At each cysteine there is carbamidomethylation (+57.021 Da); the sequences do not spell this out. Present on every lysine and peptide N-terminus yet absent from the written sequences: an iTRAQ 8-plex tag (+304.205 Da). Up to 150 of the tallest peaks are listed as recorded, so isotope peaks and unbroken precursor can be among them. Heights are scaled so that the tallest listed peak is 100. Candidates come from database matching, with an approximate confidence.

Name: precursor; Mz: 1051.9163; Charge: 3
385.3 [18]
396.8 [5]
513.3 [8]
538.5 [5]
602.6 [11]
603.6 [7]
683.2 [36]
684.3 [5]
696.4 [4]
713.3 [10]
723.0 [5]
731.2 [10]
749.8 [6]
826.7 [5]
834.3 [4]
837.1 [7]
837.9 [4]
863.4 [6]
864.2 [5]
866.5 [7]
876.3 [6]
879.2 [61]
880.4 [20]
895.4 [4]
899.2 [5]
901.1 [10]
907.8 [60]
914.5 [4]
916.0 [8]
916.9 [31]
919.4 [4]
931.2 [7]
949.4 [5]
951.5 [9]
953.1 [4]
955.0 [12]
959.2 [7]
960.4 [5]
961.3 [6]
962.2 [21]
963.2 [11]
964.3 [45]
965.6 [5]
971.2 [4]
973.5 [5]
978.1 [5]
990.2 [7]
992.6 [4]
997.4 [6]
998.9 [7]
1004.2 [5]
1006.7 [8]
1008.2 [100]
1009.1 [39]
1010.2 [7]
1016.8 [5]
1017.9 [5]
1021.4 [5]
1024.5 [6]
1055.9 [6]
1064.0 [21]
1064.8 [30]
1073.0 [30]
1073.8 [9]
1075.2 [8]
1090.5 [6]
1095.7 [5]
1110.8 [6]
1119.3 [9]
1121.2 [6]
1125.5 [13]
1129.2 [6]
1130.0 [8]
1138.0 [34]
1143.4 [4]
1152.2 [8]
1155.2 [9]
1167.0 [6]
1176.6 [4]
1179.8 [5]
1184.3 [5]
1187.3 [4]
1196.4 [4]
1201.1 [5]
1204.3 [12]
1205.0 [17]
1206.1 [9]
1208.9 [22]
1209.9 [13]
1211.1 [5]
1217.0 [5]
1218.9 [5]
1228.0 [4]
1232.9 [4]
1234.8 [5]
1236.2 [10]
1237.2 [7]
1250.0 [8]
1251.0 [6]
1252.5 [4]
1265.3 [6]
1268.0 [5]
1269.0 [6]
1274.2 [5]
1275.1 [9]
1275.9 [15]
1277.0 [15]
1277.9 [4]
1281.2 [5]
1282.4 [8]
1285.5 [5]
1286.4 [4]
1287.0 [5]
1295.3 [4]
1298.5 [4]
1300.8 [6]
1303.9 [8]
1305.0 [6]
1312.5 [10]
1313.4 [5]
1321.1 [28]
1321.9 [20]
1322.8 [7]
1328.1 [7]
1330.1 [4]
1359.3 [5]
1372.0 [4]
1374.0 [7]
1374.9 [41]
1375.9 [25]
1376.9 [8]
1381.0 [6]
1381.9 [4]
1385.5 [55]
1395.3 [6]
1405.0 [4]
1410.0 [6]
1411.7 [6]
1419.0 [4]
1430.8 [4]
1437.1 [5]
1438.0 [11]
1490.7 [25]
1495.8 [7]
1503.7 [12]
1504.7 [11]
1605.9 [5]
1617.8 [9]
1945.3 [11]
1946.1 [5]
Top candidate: SELASAVLEAVENNTLSIEPVGLQPIR - firm, 99%
Mods: only the fixed ones
Monoisotopic mass: 3152.7236 Da
Precursor error: +1.1 ppm
Intensity explained: 33%
Bond coverage: 11 of 26
Protein: Rab-3A-interacting protein (Rab3ip, Q62739)
Protein positions: 338-364
Observed mass: 3152.727 Da
Order not fixed by the main ion series: S1-A10, N14-T15, S17-E19, P20-V21, G22-L23, P25-I26
Ions assigned:
385.3,y3
513.3,y4
683.2,y6
684.3,y6 iso1
916.9,b15(2+)
1008.2,b17-H2O(2+)
1064.8,b18-H2O(2+)
1138.0,b19(2+)
1208.9,y11
1209.9,y11 iso1
1236.2,b21(2+)
1275.9,b10
1303.9,y12-H2O
1305.0,y12-H2O iso1
1312.5,b23-H2O(2+)
1374.9,b11
1375.9,b11 iso1
1385.5,b24(2+)
1490.7,b26(2+)
1503.7,b12
1504.7,b12 iso1
1617.8,b13

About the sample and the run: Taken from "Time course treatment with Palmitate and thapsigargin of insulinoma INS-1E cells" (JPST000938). Organism(s): Rattus rattus. Recorded for this sample: material: INS-1E insulinoma cells; strain: INS-1E. The proteins underwent trypsin digestion. Fragment spectra were generated by CID and measured on LTQ Orbitrap Velos. MS2 resolution: low (0.5 m/z tolerance).